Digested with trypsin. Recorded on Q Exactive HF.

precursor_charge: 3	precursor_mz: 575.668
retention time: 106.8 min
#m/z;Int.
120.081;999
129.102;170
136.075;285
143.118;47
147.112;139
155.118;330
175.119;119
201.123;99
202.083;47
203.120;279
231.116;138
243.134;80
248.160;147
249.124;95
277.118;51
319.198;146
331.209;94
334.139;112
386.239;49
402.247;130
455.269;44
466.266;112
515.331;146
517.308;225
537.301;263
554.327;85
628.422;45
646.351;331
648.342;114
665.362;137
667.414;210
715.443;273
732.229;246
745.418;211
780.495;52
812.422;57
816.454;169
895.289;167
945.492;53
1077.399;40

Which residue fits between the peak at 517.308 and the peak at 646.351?
Observed 129.043, residue mass 129.043, matched to glutamate (E).

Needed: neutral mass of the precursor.
It is 1723.982 Da, since (m/z − 1.00728) × 3 gives that value.

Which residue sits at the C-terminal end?
R (arginine).

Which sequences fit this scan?
SAKVPAILEAVESVVGR
Estimated probability: 0.99
Alternative assignments: -

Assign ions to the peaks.
646.351 is y6 | 537.301 is b6-NH3 | 517.308 is y5 | 745.418 is y7 | 667.414 is b7 | 816.454 is y8 | 175.119 is y1 | 466.266 is b5-NH3 | 331.209 is y3 | 554.327 is b6 | 945.492 is y9 | 780.495 is b8 | 386.239 is b4 | 455.269 is b9^2

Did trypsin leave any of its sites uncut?
1, namely after K3.

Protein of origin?
Small ribosomal subunit protein uS4 (rpsD, P59133), residues 146 to 162.

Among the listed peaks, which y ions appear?
y1, y3, y5, y6, y7, y8 and y9.

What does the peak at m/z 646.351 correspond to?
Identity of m/z 646.351: y6 - the last 6 residues (ESVVGR), charge 1+.